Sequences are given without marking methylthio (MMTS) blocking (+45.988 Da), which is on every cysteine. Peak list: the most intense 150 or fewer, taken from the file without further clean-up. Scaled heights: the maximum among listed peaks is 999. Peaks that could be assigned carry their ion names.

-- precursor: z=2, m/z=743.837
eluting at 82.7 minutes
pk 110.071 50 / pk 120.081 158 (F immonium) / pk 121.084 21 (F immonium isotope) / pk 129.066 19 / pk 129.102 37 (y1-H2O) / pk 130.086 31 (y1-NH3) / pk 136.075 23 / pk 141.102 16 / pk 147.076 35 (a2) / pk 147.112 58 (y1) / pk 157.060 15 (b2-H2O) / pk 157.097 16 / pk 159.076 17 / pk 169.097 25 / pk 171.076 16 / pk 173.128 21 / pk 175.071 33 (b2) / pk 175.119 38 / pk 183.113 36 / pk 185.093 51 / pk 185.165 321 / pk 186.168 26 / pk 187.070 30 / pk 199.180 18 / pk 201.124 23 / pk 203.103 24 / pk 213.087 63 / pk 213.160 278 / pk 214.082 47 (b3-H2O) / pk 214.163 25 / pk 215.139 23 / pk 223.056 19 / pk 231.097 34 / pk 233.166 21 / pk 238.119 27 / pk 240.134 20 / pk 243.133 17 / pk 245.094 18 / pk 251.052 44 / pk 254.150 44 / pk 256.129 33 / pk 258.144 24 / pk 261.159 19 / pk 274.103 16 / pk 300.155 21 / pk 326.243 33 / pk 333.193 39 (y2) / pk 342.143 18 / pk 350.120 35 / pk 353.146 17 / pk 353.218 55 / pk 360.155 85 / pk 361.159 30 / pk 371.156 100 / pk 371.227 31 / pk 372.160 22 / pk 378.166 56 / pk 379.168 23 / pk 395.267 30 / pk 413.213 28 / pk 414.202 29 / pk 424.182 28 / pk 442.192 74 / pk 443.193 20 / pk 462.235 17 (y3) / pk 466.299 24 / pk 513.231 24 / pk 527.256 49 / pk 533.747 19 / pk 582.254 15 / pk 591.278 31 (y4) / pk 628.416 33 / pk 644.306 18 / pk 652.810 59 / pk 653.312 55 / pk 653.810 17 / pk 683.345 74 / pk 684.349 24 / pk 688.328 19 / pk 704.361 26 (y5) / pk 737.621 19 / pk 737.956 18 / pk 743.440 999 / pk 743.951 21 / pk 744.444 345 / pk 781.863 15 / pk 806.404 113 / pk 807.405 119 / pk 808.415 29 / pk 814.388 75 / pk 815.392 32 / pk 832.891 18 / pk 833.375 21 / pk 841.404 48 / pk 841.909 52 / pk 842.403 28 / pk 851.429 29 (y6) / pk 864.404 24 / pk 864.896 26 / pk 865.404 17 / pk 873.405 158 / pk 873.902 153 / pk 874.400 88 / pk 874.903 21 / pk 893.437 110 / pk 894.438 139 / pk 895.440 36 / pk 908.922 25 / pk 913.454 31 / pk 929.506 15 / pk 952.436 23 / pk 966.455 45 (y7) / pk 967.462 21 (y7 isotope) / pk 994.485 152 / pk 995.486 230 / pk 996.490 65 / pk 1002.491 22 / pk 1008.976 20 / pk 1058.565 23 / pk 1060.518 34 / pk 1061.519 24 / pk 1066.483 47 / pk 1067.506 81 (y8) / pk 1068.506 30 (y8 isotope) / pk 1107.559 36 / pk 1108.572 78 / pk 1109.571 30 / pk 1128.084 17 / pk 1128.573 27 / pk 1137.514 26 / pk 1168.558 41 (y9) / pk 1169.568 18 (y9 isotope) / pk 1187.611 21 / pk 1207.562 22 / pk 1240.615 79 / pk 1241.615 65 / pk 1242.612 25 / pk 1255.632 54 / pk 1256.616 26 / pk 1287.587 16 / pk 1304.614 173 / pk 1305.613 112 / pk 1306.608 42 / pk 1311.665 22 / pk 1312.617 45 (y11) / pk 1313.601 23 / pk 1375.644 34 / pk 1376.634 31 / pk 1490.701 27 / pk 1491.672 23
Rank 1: SSGSTTDFLEEWK
Confidence in the match: 90%
Formula: C65H95N15O25
Theoretical neutral mass: 1485.6624 Da
Share of listed intensity explained: 11%
Cleavages seen: 10 of 12
Protein match: PRKC apoptosis WT1 regulator protein (Pawr, Q62627)
Observed mass: 1485.659 Da
Order not shown by the fragments: G3-S4
Looks chimeric with: ETFLTSPEELYR, 2+, precursor 742.87. Ions: 175.119 is y1 | 231.097 is b2 | 378.166 is b3 | 806.404 is y6 | 893.437 is y7 | 994.485 is y8

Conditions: organism=Rattus norvegicus. The study asks how a spontaneous nonsense mutation in the Tuft1 gene, found in the BXH6 recombinant inbred rat strain, affects glucose and lipid metabolism. Liver proteomes of four wild-type and four Tuft1 mutant BXH6 rats were compared by label-free DDA proteomics. Recorded for this sample: strain: BXH6 recombinant inbred; material: liver; genotype: Tuft1 nonsense mutant. The digesting enzyme was trypsin. Instrument used: Orbitrap Exploris 480. Fragmentation used: HCD.